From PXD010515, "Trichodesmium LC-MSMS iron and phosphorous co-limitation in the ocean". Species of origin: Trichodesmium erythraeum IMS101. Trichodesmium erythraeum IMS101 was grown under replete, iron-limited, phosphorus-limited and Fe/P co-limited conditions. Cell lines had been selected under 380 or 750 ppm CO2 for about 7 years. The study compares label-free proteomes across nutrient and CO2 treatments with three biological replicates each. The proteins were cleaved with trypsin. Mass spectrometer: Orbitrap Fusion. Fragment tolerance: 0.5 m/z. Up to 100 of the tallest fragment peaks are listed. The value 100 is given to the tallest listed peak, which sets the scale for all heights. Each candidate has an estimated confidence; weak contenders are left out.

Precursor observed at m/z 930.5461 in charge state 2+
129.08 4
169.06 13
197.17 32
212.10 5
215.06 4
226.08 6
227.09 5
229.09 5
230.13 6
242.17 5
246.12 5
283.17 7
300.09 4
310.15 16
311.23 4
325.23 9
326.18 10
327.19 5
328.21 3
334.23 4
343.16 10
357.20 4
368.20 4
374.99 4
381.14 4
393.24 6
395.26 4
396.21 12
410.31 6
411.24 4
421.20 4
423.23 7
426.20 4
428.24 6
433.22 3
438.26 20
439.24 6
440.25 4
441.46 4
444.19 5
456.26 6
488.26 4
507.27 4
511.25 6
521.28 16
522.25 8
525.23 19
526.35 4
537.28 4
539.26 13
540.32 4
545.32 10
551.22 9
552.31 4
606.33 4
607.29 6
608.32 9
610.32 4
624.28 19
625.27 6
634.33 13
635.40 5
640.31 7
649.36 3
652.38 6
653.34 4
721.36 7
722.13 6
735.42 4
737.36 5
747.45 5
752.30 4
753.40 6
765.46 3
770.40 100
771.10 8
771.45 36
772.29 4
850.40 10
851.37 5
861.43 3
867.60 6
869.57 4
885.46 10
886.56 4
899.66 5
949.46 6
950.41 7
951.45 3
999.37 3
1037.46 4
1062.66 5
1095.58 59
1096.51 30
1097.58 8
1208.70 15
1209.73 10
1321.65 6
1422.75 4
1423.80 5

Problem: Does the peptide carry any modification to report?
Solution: Nope.

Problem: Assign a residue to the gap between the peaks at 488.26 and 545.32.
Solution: The gap comes to 57.06. The residue that fits is glycine (G), residue mass 57.02.

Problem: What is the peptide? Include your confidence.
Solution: PVIQTLLPLDPQGLEVK
How sure: almost certain, 99%

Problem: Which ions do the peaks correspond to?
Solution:
129.08 → y1-H2O+
169.06 → a2+
197.17 → b2+
246.12 → y2+
310.15 → b3+
357.20 → y3-H2O+
410.31 → a4+
421.20 → b4-NH3+
438.26 → b4+
439.24 → b4+ M+1
488.26 → y4+
511.25 → a5+
521.28 → b5-H2O+
539.26 → b5+
540.32 → b5+ M+1
545.32 → y5+
624.28 → a6+
634.33 → b6-H2O+
652.38 → b6+
747.45 → b7-H2O+
753.40 → y7-NH3+
765.46 → b7+
770.40 → y7+
885.46 → y8+
886.56 → y8+ M+1
1062.66 → a10+
1095.58 → y10+
1096.51 → y10+ M+1
1208.70 → y11+
1209.73 → y11+ M+1
1422.75 → y13+

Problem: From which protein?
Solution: ATP synthase gamma chain (atpG, Q112Z7), residues 185 to 201.

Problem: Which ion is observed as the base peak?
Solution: m/z 770.40 corresponds to y7+, i.e. the last 7 residues (PQGLEVK), charge 1+.